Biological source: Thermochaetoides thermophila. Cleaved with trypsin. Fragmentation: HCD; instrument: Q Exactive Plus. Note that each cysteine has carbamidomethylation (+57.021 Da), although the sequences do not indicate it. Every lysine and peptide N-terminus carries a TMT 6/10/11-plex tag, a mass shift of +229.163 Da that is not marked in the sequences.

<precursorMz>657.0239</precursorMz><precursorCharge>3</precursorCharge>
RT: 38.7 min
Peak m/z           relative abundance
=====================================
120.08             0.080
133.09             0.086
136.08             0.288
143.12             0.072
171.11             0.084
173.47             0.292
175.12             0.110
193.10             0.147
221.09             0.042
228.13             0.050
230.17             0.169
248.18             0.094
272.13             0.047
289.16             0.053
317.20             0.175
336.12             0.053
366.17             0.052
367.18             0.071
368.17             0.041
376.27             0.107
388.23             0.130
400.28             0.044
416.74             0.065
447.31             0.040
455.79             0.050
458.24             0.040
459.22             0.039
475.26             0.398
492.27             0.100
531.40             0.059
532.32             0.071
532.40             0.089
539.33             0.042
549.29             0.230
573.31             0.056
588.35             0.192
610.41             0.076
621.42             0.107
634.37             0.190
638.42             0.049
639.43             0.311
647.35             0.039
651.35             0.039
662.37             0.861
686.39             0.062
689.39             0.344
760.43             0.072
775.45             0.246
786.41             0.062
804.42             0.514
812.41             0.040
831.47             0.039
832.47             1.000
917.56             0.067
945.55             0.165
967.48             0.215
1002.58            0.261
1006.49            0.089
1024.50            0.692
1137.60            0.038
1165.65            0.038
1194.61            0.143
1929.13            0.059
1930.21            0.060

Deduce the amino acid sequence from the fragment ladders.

Neutral precursor mass: 1968.050 Da, from m/z 657.0239 at charge 3+.

y series (read from the C-terminus; start 19.018, water plus a proton):
y1 175.12: +156.10 = R
y2 289.16: +114.04 = N
y3 388.23: +99.07 = V
y4 475.26: +87.03 = S
y5 588.35: +113.09 = L/I
y6 689.39: +101.04 = T
y7 804.42: +115.03 = D
y8 967.48: +163.06 = Y
y9 1024.50: +57.02 = G
y11 1194.61: +170.11 = a gap that could be A + V, or G + L/I
Intact peptide (MH+) less the final y ion: 774.45 = a gap of unknown composition

The b series is read from the N-terminus and starts from a proton (1.007):
b2 492.27: +491.26 = a gap that could be D + F, or M + M, after taking off the terminal +229.16
b3 549.29: +57.02 = G
b4 662.37: +113.08 = L/I
b5 775.45: +113.08 = L/I
b6 832.47: +57.02 = G
b7 945.55: +113.08 = L/I
b8 1002.58: +57.03 = G
b9 1165.65: +163.07 = Y

What the steps support is <gap 491.26>GLLGLGYDTLSVNR; they leave the rest open. I and L are not distinguished.

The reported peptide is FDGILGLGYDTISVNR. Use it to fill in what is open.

The gap of 491.26 is [TMT6plex]-FD, calculated 491.258.
The whole peptide comes to 1968.052 Da, against 1968.050 measured.

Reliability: 99%
Labelled peaks:
832.47  b6
662.37  b4
1024.50  y9
804.42  y7
475.26  y4
689.39  y6
136.08  Y immonium
1002.58  b8
775.45  b5
549.29  b3
967.48  y8
588.35  y5
634.37  a4
230.17  tag ion
945.55  b7
193.10  internal GY-CO
1194.61  y11
388.23  y3
175.12  y1
492.27  b2
1006.49  y9-H2O
171.11  internal GI
120.08  F immonium
143.12  internal GI-CO
917.56  a7
786.41  y7-H2O
289.16  y2
336.12  internal GYD
228.13  internal GLG
272.13  y2-NH3
221.09  internal GY
458.24  y4-NH3
651.35  precursor-NH3^3
1165.65  b9